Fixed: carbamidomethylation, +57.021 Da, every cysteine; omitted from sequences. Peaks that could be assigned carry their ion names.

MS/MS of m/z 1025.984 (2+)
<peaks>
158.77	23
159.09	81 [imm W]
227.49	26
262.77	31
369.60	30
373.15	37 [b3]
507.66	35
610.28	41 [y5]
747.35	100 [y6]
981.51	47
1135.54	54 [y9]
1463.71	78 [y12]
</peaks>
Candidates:
- ADWSQTNIQFLHGNEYK (90%)
Molecular formula: C92H131N25O29 | Matched intensity: 67% | Protein match: DUF5020 domain-containing protein (B9G79_03115, A0A1Z3N5E7) | Protein's organism: Bdellovibrio bacteriovorus | Measured neutral mass: 2049.953 Da | Cleavage: one end was not made by the enzyme | Residues whose order the peaks leave open: A1-W3, S4-Q5, T6-I8, Q9-L11, G13-K17

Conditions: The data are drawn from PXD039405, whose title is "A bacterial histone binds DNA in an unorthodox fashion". Sample conditions: organism: Bdellovibrio bacteriovorus; material: cells; extract: whole cell extract; method: Q Exactive, HCD, 120 min gradient. Cleaved with trypsin. The experiment used HCD for fragmentation.